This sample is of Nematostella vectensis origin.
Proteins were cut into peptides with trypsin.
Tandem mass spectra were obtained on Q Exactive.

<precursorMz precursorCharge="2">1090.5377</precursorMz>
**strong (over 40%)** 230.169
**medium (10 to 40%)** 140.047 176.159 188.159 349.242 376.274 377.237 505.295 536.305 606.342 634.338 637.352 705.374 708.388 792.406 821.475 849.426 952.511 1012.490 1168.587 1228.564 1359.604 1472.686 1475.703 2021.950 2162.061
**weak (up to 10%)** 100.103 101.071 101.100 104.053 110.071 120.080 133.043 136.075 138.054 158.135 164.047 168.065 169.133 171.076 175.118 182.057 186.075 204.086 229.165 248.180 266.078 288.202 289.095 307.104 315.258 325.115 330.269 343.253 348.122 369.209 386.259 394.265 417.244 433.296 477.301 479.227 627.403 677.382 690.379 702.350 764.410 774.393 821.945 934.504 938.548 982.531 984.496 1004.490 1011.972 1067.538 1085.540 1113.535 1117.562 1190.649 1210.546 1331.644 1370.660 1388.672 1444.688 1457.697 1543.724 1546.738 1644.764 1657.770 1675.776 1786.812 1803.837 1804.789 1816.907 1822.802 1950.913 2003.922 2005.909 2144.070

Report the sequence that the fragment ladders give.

For precursor m/z 1090.5377 and charge 2+: neutral mass 2179.061 Da.

y series (read from the C-terminus; start 19.018, water plus a proton):
y1 376.274: +357.256 = K(+229.16)
y2 536.305: +160.031 = C(+57.02)
y3 637.352: +101.047 = T
y4 708.388: +71.036 = A
y5 821.475: +113.087 = L/I
y6 952.511: +131.036 = M
y7 1067.538: +115.027 = D
y8 1168.587: +101.049 = T
y9 1331.644: +163.057 = Y
y10 1388.672: +57.028 = G
y11 1475.703: +87.031 = S
y12 1546.738: +71.035 = A
y13 1675.776: +129.038 = E
y14 1803.837: +128.061 = Q
From the end of the y ladder to the whole peptide (MH+): 376.23 = F with the terminal +229.16

With a proton (1.007) as the starting point, the b ladder from the N-terminus reads:
b1 377.237: +376.230 = F with the terminal +229.16
b2 505.295: +128.058 = Q
b3 634.338: +129.043 = E
b4 705.374: +71.036 = A
b5 792.406: +87.032 = S
b6 849.426: +57.020 = G
b7 1012.490: +163.064 = Y
b8 1113.535: +101.045 = T
b9 1228.564: +115.029 = D
b10 1359.604: +131.040 = M
b11 1472.686: +113.082 = L/I
b12 1543.724: +71.038 = A
b13 1644.764: +101.040 = T
b14 1804.789: +160.025 = C(+57.02)
Last b -> MH+ - H2O (whole peptide): 357.27 = K(+229.16)

The matched peptide is [TMT6plex]-FQEASGYTDMLATC[Carbamidomethyl]K[TMT6plex], calculated mass 2179.070 Da. Caveat: nothing in these steps tells L from I.

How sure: very high
Peaks accounted for: y1 = 376.274, y2 = 536.305, y3 = 637.352, y4 = 708.388, y5 = 821.475, y6 = 952.511, y7 = 1067.538, y8 = 1168.587, y9 = 1331.644, y10 = 1388.672, y11 = 1475.703, y12 = 1546.738, y13 = 1675.776, y14 = 1803.837, b1 = 377.237, b2 = 505.295, b3 = 634.338, b4 = 705.374, b5 = 792.406, b6 = 849.426, b7 = 1012.490, b8 = 1113.535, b9 = 1228.564, b10 = 1359.604, b11 = 1472.686, b12 = 1543.724, b13 = 1644.764, b14 = 1804.789, y4-H2O = 690.379, y6-H2O = 934.504, y10-H2O = 1370.660, y11-H2O = 1457.697, y13-H2O = 1657.770, b5-H2O = 774.393, b9-H2O = 1210.546, a1 = 349.242, a2 = 477.301, a3 = 606.342, a4 = 677.382, a5 = 764.410, a7 = 984.496, a8 = 1085.540, a11 = 1444.688, TDM internal = 348.122, immonium Q = 101.071, immonium M = 104.053, immonium F = 120.080, immonium C(cam) = 133.043, immonium Y = 136.075, whole tag = 230.169